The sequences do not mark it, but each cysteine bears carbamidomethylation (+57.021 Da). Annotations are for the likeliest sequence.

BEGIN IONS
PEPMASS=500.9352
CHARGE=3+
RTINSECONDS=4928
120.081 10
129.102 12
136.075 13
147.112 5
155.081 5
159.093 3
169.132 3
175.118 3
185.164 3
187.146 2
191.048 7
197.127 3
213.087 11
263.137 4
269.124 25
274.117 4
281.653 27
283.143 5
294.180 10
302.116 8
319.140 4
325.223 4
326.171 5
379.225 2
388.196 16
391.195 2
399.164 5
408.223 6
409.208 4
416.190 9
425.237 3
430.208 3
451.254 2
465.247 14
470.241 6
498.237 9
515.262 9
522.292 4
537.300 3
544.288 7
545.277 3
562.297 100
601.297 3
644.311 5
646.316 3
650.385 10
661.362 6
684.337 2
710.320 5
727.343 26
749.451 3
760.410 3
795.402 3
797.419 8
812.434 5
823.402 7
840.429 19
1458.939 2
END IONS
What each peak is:
* 120.081 = Imm-F
* 129.102 = y1-H2O
* 147.112 = y1
* 155.081 = internal-PG
* 169.132 = internal-PV-CO
* 191.048 = b1
* 197.127 = internal-PV
* 213.087 = internal-PD
* 269.124 = internal-PGN
* 281.653 = y5 2+
* 294.180 = y2
* 302.116 = b2-NH3
* 319.140 = b2
* 325.223 = internal-KPV
* 326.171 = internal-PDL
* 388.196 = a3
* 391.195 = y3-NH3
* 399.164 = b3-NH3
* 408.223 = y3
* 409.208 = internal-PVPD
* 416.190 = b3
* 425.237 = internal-VPDL
* 465.247 = y4
* 498.237 = b4-NH3
* 515.262 = b4
* 522.292 = internal-PVPDL
* 545.277 = y5-NH3
* 562.297 = y5
* 661.362 = y6
* 710.320 = b6-NH3
* 727.343 = b6
* 812.434 = a7
* 823.402 = b7-NH3
* 840.429 = b7
Sequence: [Carbamyl]-M[Oxidation]KPVPDLVPGNFK
Reliability: 90%
Modified residues: carbamylation on the N-terminus and oxidation on M1 | Formula: C68H109N17O19S | Theoretical neutral mass: 1499.7806 Da | Matched intensity: 79% | Cleavages seen: 11 of 12 | From protein: Fibrinogen alpha chain (FGA, P02671) | Location: 226-238 | Organism: Homo sapiens | Measured neutral mass: 1499.784 Da

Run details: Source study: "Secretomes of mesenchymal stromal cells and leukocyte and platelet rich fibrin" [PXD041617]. This sample is of Homo sapiens origin. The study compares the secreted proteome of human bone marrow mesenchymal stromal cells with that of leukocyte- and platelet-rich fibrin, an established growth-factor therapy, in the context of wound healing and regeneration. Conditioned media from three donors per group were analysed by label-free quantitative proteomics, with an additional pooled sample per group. Sample conditions: material: L-PRF conditioned medium; extract: conditioned medium, 3 kDa ultrafiltration. Proteins were proteolysed with trypsin. Data were collected with HCD fragmentation on LTQ Orbitrap Elite.